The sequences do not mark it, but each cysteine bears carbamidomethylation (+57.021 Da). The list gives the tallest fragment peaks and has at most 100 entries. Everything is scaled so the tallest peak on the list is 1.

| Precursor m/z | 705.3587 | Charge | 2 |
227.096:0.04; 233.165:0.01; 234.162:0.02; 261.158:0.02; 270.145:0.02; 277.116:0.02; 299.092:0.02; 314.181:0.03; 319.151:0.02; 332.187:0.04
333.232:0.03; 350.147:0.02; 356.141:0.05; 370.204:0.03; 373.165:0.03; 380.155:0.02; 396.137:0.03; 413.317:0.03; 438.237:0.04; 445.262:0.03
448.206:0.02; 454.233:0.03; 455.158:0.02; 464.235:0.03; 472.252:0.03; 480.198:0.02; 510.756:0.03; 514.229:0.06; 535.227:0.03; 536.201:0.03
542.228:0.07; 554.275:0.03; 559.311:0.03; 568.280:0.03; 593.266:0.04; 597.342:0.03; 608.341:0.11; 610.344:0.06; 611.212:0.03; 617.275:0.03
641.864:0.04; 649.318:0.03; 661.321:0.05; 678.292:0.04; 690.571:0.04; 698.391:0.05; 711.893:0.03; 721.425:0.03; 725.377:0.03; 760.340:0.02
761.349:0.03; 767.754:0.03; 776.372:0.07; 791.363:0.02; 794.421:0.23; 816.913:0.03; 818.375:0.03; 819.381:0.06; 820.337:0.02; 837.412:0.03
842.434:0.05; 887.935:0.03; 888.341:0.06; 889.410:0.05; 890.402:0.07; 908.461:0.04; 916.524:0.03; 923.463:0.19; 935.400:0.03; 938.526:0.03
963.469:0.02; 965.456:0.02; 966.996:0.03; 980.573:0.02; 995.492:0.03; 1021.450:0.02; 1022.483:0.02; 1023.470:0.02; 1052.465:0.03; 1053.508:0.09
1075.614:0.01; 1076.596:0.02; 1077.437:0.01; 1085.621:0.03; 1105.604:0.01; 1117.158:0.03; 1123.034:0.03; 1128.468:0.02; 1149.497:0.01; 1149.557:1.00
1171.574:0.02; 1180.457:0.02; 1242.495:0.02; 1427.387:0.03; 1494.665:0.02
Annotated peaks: 332.187 [y3]; 608.341 [y5]; 794.421 [y6]; 923.463 [y7]; 261.158 [b2]; 965.456 [b7]; 1149.557 [b9]; 314.181 [y3-H2O]; 233.165 [a2]; 542.228 [int. PEEW]; 818.375 [int. PEEWYI]
Assignment: FLPEEWYIANK
Certainty: 0.99
Modified residues: none
Formula: C69H96N14O18
Calculated monoisotopic mass: 1408.7027 Da
Matched intensity: 41%
Bond coverage: 7 of 10
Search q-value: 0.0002
Species: Mus musculus
Observed mass: 1408.703 Da
Order taken from the database: F1-L2, P3-E4, N10-K11

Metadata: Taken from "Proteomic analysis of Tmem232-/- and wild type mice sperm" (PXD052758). The sample derives from Mus musculus. Experimental condition: material: sperm from caudal epididymis; time: 8 weeks old; multiplexed genotypes: Tmem232 knockout and wild type. The protease used was trypsin. These spectra were measured on timsTOF Pro. Fragment m/z values are singly charged equivalents where a charge could be assigned, and as recorded otherwise.